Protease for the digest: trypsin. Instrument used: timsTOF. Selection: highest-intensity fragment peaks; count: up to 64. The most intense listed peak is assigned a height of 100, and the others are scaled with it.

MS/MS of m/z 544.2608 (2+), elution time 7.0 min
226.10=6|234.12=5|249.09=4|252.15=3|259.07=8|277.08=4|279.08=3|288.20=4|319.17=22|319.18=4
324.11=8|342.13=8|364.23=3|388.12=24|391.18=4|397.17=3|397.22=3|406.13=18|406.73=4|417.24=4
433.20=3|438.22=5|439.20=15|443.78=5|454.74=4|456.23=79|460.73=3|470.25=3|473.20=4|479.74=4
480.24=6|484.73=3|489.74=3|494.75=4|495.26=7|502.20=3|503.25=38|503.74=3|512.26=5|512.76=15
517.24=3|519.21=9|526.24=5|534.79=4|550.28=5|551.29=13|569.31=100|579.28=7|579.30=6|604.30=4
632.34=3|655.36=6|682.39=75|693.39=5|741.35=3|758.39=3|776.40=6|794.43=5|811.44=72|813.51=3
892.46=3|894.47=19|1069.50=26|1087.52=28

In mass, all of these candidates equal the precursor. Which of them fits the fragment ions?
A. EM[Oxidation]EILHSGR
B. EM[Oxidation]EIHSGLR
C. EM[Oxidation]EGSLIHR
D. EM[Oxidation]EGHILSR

Answer: A (EM[Oxidation]EILHSGR).

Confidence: 99%
Matched peaks:
ion	m/z
y_5	569.31
y_4	456.23
y_6	682.39
y_7	811.44
prec	1087.52
b_3-H2O	388.12
y_3	319.17
y_8-CH4SO	894.47
b_3	406.13
y_4-NH3	439.20
b_4	519.21
b_3-CH4SO	342.13
b_2-H2O	259.07
y_4-H2O	438.22
prec-CH4SO 2+	512.26
b_2	277.08
y_8 2+	479.74
a_2	249.09
y_7-H2O 2+	397.22
internal-ILH	364.23